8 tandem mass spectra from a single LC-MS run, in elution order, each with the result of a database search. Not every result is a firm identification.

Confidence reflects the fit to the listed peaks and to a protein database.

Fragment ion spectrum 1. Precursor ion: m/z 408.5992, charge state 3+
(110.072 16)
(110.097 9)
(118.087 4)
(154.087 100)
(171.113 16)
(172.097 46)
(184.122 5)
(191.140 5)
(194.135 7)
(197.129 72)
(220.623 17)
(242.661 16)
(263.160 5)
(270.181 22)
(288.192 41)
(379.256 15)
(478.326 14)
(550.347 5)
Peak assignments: 550.35: y3
Proposed peptide: [TMT6plex]-LAFLSSK[TMT6plex] [30%]
Observed mass: 1222.776 Da

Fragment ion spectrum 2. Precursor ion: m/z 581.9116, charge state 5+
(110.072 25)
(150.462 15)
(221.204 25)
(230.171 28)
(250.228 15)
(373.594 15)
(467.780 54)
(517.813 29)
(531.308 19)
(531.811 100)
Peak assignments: none
Proposed peptide: unidentified
Observed mass: 2904.522 Da

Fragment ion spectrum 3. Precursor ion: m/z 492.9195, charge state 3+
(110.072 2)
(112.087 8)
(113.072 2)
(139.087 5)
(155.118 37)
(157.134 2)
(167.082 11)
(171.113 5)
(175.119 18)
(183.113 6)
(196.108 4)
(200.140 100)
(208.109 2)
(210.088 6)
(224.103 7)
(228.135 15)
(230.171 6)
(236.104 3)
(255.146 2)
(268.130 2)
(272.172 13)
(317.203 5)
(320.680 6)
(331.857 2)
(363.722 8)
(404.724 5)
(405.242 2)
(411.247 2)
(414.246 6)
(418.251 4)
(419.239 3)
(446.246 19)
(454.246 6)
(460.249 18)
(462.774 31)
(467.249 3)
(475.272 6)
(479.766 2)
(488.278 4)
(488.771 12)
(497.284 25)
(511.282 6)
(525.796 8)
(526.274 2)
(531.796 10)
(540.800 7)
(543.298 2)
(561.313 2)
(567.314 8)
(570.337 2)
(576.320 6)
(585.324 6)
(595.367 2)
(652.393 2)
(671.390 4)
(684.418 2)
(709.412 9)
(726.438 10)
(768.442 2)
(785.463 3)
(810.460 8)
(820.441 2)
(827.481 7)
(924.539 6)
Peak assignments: 175.12: y1 | 272.17: y2 | 543.30: b3 | 460.25: b6++ | 255.15: y2-NH3 | 112.09: imm(R-NH3) | 230.17: cleaved tag
Proposed peptide: [TMT6plex]-EPSRYGDGNPR [45%]
Observed mass: 1475.737 Da

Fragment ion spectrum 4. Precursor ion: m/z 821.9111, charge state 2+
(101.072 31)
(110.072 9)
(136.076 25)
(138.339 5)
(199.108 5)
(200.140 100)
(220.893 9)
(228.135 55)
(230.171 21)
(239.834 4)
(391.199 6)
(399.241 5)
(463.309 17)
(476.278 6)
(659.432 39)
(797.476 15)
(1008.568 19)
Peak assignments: 463.31: y2 | 659.43: y4 | 101.07: imm(Q) | 230.17: cleaved tag
Proposed peptide: [TMT6plex]-QGT[Phospho]PMC[Carbamidomethyl]VPSK[TMT6plex] [50%]
Observed mass: 1641.808 Da

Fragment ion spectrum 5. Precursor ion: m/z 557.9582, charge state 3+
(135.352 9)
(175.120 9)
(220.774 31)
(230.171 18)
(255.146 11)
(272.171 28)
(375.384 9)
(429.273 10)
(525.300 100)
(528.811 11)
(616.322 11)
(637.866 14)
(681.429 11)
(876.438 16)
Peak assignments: 175.12: y1 | 272.17: y2 | 525.30: b6++ | 255.15: y2-NH3 | 230.17: cleaved tag
Proposed peptide: [TMT6plex]-RLPIPY[Phospho]GT[Phospho]LPR [40%]
Observed mass: 1670.853 Da

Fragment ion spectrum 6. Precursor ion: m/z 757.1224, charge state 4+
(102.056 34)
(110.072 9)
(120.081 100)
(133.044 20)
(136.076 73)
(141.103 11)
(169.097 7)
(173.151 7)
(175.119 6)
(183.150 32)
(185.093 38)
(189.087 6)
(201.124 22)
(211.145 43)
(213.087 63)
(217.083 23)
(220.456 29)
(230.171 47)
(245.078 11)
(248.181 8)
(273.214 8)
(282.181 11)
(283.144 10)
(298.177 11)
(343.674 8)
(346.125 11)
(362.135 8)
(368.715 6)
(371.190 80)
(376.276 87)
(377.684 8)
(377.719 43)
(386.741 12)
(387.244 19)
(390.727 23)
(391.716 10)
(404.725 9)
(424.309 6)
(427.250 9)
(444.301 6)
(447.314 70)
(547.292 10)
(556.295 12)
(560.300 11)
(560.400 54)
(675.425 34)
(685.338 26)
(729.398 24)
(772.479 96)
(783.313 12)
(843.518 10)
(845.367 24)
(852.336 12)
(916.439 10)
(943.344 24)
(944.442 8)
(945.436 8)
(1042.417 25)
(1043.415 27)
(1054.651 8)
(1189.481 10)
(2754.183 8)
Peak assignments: none
Proposed peptide: none found
Observed mass: 3024.460 Da

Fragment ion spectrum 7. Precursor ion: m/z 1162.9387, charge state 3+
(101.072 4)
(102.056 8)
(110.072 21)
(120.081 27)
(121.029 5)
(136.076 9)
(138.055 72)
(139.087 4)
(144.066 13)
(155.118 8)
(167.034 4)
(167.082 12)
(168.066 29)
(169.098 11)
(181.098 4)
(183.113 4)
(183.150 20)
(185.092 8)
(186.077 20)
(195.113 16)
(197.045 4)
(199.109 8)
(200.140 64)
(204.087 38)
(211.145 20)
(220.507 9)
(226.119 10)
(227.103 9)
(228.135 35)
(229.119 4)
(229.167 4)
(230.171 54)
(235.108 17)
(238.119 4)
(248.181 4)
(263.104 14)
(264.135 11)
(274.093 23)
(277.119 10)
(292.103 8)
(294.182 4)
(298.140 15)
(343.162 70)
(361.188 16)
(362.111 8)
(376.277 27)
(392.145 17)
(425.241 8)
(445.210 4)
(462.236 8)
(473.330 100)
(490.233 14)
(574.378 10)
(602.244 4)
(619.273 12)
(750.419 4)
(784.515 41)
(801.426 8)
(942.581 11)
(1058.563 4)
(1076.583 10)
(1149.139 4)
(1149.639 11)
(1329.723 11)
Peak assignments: none
Proposed peptide: no reliable match
Observed mass: 3485.794 Da

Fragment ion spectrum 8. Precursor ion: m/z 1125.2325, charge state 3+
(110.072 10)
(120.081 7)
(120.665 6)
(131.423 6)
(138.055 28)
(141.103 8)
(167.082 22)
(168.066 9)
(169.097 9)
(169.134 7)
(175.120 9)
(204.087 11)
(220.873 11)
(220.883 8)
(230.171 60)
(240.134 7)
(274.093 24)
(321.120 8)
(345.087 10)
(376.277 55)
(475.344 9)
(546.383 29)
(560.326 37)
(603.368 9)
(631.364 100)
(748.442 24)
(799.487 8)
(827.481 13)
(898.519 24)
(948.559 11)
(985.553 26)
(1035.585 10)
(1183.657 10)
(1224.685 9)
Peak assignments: none
Proposed peptide: no reliable match
Observed mass: 3372.676 Da

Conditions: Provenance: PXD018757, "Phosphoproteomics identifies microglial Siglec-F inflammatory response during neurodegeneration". Taxon: Mus musculus. Recorded for this sample: method: TMT labelled, phosphopeptide enrichment, LC-MS/MS. For digestion, trypsin was used. Fragmentation | HCD.